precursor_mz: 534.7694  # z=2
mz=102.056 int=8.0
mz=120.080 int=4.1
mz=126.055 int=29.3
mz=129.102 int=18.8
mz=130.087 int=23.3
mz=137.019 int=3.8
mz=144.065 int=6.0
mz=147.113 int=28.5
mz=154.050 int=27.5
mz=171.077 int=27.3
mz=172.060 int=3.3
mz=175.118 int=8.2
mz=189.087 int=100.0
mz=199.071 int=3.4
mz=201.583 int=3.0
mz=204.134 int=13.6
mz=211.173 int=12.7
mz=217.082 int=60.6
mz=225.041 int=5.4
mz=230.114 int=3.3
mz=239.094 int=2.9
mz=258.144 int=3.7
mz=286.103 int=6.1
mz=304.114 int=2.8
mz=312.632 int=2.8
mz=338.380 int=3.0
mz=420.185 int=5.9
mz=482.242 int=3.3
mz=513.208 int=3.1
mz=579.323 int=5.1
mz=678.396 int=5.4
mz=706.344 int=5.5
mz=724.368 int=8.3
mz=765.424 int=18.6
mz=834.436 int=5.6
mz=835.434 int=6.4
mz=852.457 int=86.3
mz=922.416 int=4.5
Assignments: {"y1 +K": 147.113, "y4 +RFE": 579.323, "y5 +V": 678.396, "y6 +S": 765.424, "y7 +S": 852.457, "b2 +SE": 217.082, "b3 +S": 304.114, "y1-H2O": 129.102, "y1-NH3": 130.087, "y2-H2O": 258.144, "y7-NH3": 835.434, "b2-H2O": 199.071, "b3-H2O": 286.103, "a2": 189.087, "immonium E": 102.056, "immonium F": 120.080}
ID: SESSVRFEK
Assignment confidence: high, 99%
Other contenders: none
Modifications: none
Elemental formula: C45H73N13O17
Precursor error: -0.5 ppm
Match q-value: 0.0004
From protein: Phenylalanine--tRNA ligase beta subunit (pheT, P17922)
Species: Bacillus subtilis
Measured neutral mass: 1067.524 Da

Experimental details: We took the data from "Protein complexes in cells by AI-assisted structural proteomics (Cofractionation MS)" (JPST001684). The sample analysed here came from Bacillus subtilis subsp. subtilis str. 168. Protein digestion was performed with trypsin. Acquisition was done on Q Exactive.